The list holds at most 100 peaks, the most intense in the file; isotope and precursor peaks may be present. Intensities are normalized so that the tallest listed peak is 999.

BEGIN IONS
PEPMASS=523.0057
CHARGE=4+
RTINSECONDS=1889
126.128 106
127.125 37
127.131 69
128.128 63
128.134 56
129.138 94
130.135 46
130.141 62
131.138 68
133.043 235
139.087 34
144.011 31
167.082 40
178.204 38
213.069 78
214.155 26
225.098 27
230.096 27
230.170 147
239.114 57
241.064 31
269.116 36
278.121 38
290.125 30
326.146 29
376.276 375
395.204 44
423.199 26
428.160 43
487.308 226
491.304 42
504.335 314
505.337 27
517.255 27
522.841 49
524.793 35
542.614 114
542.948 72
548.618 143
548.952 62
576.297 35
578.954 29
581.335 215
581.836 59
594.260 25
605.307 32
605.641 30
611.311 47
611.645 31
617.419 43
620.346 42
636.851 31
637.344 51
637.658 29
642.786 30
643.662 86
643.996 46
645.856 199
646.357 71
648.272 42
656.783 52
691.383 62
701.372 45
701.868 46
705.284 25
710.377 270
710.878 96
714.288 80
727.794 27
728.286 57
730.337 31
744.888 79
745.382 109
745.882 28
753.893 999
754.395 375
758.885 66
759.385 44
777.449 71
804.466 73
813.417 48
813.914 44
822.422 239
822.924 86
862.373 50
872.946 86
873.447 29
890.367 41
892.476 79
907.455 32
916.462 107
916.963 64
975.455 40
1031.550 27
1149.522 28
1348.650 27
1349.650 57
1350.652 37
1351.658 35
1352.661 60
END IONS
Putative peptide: C[Carbamidomethyl]PSTHSEELRDC[Carbamidomethyl]IQK[TMT6plex]
Estimated probability: 99%
PTMs: carbamidomethylation on C1, carbamidomethylation on C12 and a TMT 6/10/11-plex tag on K15
Elemental formula: C82[13C]4H142N25[15N]O30S2
Calculated monoisotopic mass: 2087.9931 Da
Precursor mass error: +0.3 ppm
Matched intensity: 79%
Bonds covered: 14 of 14
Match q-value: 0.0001
From protein: Glutamate--cysteine ligase regulatory subunit (Gclm, O09172)
Protein positions: 35-49
Precursor neutral mass: 2087.994 Da
Peaks accounted for: {"376.276": "y1+", "504.335": "y2+", "617.419": "y3+", "777.449": "y4+", "892.476": "y5+", "524.793": "y6++", "581.335": "y7++", "645.856": "y8++", "710.377": "y9++", "753.893": "y10++", "822.422": "y11++", "548.618": "y11+++", "872.946": "y12++", "916.462": "y13++", "611.311": "y13+++", "643.662": "y14+++", "656.783": "b11++", "487.308": "y2-NH3+", "1031.550": "y6-NH3+", "636.851": "y8-H2O++", "637.344": "y8-NH3++", "701.372": "y9-H2O++", "701.868": "y9-NH3++", "744.888": "y10-H2O++", "745.382": "y10-NH3++", "813.417": "y11-H2O++", "907.455": "y13-H2O++", "428.160": "b4-H2O+", "648.272": "b11-NH3++", "727.794": "b12-H2O++", "728.286": "b12-NH3++", "133.043": "a1+", "230.096": "a2+", "225.098": "internal HS", "239.114": "internal TH", "326.146": "internal STH", "423.199": "internal PSTH", "230.170": "tag ion", "126.128": "reporter", "127.125": "reporter", "127.131": "reporter", "128.128": "reporter", "128.134": "reporter", "129.138": "reporter", "130.135": "reporter", "130.141": "reporter", "131.138": "reporter", "505.337": "y2+ 13C", "548.952": "y11+++ 13C", "581.836": "y7++ 13C", "611.645": "y13+++ 13C", "643.996": "y14+++ 13C", "646.357": "y8++ 13C", "710.878": "y9++ 13C", "745.882": "y10-NH3++ 13C", "754.395": "y10++ 13C", "813.914": "y11-H2O++ 13C", "822.924": "y11++ 13C", "873.447": "y12++ 13C", "916.963": "y13++ 13C"}

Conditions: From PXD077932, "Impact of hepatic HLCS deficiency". Organism(s): Mus musculus. Experimental condition: run type: fraction series; material: liver; genotype: Hlcs floxed; time: 24 h fasted; tmt mix: eGFP-injected control and iCre-injected Hlcs liver knockout; fraction: 6. For digestion, trypsin was used. MS/MS on Orbitrap Fusion Lumos, fragmentation by HCD.